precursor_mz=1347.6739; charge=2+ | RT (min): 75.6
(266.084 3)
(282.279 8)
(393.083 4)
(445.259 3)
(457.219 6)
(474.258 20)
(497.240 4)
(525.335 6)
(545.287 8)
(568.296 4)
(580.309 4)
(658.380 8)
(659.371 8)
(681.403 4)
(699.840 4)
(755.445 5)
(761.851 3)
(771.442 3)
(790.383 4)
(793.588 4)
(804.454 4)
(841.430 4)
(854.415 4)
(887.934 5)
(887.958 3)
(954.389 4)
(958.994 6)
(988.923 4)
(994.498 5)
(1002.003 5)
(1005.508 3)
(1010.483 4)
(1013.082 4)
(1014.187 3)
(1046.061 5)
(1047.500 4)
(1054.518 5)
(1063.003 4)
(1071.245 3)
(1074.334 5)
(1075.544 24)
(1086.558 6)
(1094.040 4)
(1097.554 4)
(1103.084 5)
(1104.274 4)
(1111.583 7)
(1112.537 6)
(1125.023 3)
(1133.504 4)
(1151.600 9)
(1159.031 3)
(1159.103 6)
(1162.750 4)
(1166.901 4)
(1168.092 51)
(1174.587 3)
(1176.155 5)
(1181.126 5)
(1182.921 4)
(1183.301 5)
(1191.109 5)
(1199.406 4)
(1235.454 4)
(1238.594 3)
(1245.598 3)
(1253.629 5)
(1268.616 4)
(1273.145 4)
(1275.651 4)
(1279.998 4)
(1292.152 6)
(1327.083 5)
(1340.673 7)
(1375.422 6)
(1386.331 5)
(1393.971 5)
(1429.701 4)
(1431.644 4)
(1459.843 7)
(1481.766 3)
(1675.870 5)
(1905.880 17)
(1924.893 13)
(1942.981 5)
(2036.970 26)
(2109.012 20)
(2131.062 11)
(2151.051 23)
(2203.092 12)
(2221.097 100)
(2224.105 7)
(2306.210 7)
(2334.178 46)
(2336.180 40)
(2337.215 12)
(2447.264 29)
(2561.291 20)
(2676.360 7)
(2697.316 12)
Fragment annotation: {"474.258": "y4", "545.287": "y5 +A", "658.380": "y6 +L", "681.403": "b6", "841.430": "b7 +C(+57.02)", "1429.701": "b11", "2036.970": "b16", "1075.544": "b17 2+ +L", "2221.097": "b18 +A", "2334.178": "b19 +L", "2447.264": "b20 +I", "2561.291": "b21 +N", "2109.012": "y17-H2O", "1253.629": "y20-H2O 2+", "887.934": "b14-H2O 2+", "1905.880": "b15-H2O", "2203.092": "b18-H2O"}
Peptide call: LGFHLLC(+57.02)FFMYLYSMILALIND [0.90]
PTMs: carbamidomethylation on C7; Chemical formula: C130H192N26O30S3; Theoretical neutral mass: 2693.3460 Da; Error: -4.7 ppm; Matched intensity: 40%; Backbone bonds with an ion: 9 of 21; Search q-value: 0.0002

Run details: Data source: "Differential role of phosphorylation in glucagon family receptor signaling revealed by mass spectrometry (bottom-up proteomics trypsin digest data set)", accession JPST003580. This sample is of Homo sapiens origin. Experimental condition: strain: FreeStyle 293-F; material: cells; treatment: vehicle (DMSO); time: 10 min. The proteins were cleaved with trypsin.